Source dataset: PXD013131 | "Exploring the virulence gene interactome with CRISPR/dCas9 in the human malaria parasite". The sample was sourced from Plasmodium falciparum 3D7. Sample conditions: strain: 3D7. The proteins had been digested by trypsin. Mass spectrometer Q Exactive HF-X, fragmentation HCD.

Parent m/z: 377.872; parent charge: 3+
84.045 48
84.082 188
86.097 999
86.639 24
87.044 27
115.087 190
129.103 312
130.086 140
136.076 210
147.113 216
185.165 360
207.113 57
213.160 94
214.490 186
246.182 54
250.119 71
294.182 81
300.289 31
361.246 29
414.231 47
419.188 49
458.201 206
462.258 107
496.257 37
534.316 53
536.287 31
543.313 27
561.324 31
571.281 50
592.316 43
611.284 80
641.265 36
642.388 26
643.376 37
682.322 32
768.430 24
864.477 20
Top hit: RGEDIVSEVK - 0.99
Elemental formula: C47H82N14O18 | Monoisotopic mass: 1130.5932 Da | Intensity explained: 67% | Bonds covered: 5 of 9 | Protein: HSP40, subfamily A (PF3D7_1437900, Q8IL88) | Protein positions: 118-127 | Protein's organism: Plasmodium falciparum | Observed mass: 1130.594 Da
Interpreted peaks: 84.05 imm(E-H2O) | 84.08 imm(K-NH3) | 86.10 imm(L/I) | 129.10 y1-H2O | 130.09 y1-NH3 | 147.11 y1 | 185.17 internal IV-CO | 213.16 internal IV | 246.18 y2 | 458.20 b4 | 462.26 y4 | 543.31 y5-H2O | 561.32 y5 | 571.28 b5